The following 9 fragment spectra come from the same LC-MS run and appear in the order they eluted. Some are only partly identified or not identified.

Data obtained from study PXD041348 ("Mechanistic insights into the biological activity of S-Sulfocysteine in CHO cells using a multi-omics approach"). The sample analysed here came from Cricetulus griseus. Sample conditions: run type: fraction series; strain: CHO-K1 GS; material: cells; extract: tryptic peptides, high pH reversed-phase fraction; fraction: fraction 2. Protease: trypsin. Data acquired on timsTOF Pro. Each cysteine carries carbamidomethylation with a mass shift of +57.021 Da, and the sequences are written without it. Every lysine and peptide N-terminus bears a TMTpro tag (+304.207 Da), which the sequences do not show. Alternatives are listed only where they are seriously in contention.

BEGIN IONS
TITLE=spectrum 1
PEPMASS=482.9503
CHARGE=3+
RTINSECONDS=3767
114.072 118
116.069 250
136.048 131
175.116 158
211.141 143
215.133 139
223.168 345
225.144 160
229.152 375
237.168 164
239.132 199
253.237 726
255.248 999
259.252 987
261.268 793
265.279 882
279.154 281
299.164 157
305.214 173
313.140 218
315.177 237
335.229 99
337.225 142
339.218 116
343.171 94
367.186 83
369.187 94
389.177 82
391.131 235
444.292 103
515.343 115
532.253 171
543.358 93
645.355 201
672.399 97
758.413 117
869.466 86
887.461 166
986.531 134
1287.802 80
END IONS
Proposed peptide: RVELLNENR
How sure: probable
Matched peaks: y1 (175.12), cleaved tag (305.21), y4 (532.25), b2-NH3 (543.36), b3-NH3 (672.40), y6 (758.41), y7 (887.46), y8 (986.53)

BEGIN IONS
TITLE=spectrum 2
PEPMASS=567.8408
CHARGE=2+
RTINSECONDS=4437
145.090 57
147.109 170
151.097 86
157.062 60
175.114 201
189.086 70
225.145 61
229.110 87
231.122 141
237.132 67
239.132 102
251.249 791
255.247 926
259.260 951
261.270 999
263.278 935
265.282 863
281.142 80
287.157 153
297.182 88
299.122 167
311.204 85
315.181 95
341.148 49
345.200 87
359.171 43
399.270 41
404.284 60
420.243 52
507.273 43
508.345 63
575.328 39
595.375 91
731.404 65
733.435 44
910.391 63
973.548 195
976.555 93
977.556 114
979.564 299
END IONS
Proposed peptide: VISENLR
How sure: probable
Matched peaks: b1 (404.28), y6 (731.40), b4 (733.44)

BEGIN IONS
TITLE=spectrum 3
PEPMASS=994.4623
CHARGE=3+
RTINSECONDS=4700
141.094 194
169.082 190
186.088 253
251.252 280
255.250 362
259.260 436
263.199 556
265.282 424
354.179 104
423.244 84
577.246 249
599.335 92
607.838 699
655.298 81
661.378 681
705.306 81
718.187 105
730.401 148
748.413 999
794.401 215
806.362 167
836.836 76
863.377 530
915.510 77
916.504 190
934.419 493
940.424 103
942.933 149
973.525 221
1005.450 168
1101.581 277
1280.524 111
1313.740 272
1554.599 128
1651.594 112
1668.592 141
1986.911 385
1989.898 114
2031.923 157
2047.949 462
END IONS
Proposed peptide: EQVSPAGQIVNCDCNAAGTQGNACR
How sure: confident
Matched peaks: internal GQ (186.09), internal PAGQ (354.18), y5 (577.25), b3 (661.38), y6 (705.31), b4-H2O (730.40), b4 (748.41), y7 (806.36), y8 (863.38), b6 (916.50), y9 (934.42), b7 (973.53), y10 (1005.45), b8 (1101.58), b10 (1313.74), y14 (1554.60), y15-NH3 (1651.59), b16 (2047.95)

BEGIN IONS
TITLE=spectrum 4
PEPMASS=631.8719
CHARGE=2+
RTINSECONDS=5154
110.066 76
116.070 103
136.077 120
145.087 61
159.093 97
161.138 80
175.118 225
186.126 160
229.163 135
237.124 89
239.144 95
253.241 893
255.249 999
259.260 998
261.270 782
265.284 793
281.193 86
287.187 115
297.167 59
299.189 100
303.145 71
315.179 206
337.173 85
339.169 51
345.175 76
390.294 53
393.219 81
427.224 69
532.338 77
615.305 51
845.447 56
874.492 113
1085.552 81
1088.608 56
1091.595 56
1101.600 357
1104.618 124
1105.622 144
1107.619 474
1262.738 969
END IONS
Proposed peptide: INVNEITR
How sure: probable
Matched peaks: y1 (175.12), b2 (532.34), y5-NH3 (615.31), y7 (845.45), b5 (874.49), p (1262.74)

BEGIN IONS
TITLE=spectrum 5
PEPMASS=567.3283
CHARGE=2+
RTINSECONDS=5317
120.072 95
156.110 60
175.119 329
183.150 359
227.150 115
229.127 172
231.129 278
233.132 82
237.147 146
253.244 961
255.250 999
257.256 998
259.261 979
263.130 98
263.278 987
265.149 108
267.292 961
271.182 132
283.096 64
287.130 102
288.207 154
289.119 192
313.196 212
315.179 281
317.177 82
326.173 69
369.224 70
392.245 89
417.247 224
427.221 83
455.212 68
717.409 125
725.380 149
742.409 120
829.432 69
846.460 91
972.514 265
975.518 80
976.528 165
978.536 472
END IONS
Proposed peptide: SPLDELR
How sure: probable
Matched peaks: y1 (175.12), y2 (288.21), b1 (392.25), y3 (417.25), b4 (717.41), y6-NH3 (725.38), y6 (742.41), b5 (846.46)

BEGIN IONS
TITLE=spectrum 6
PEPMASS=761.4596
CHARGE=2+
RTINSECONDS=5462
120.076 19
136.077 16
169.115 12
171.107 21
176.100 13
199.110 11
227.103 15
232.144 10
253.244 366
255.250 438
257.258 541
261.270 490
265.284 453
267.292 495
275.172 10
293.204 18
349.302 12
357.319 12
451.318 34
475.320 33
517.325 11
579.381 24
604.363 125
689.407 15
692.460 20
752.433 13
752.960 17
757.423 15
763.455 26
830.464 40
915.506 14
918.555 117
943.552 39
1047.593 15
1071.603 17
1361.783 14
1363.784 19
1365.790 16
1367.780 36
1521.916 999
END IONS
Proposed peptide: GLEPEIQK
How sure: probable
Matched peaks: y1 (451.32), b2 (475.32), y2 (579.38), b3 (604.36), y3 (692.46), p-NH3^2+ (752.96), b5 (830.46), y5 (918.56), b6 (943.55), y6 (1047.59), b7 (1071.60), p (1521.92)

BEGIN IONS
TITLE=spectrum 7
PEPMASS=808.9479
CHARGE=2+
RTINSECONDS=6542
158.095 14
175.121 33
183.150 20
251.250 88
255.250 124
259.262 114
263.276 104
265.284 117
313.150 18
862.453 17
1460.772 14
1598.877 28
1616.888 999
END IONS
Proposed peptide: NLENSPLGEALR
How sure: possible
Matched peaks: y1-NH3 (158.10), y1 (175.12), b5 (862.45), p (1616.89)

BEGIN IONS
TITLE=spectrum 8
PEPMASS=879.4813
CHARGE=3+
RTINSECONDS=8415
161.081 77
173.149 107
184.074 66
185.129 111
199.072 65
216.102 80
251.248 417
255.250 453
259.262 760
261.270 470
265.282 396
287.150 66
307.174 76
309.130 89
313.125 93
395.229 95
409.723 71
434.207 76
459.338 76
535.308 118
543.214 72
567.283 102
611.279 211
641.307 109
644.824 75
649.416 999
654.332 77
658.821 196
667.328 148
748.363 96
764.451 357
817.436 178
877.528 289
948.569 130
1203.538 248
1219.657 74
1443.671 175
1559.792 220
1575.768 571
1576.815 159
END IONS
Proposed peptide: TEGPGASDDSLQLLALDPTK
How sure: probable
Matched peaks: b2 (535.31), y3 (649.42), y4 (764.45), b6 (817.44), y5 (877.53), y6 (948.57), b10-H2O (1203.54), b13 (1575.77)

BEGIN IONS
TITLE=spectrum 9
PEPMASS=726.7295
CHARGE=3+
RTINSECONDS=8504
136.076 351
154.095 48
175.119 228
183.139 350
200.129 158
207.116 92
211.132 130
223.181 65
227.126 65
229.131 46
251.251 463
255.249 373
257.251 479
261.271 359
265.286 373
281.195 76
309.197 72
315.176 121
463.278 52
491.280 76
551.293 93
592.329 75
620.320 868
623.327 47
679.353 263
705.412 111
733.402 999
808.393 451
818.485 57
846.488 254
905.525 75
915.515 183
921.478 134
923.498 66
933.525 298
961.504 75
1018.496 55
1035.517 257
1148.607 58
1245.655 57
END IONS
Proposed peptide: GEELLSPLNLEQAAYAR
How sure: confident
Matched peaks: immonium Y (136.08), y1 (175.12), y2-NH3 (229.13), a2 (463.28), b2 (491.28), y5 (551.29), a3 (592.33), b3 (620.32), y11^2+ (623.33), y6 (679.35), a4 (705.41), b4 (733.40), y7 (808.39), b5 (846.49), a6 (905.53), b6-H2O (915.52), y8 (921.48), b6 (933.53), y9-NH3 (1018.50), y9 (1035.52), y10 (1148.61), y11 (1245.66)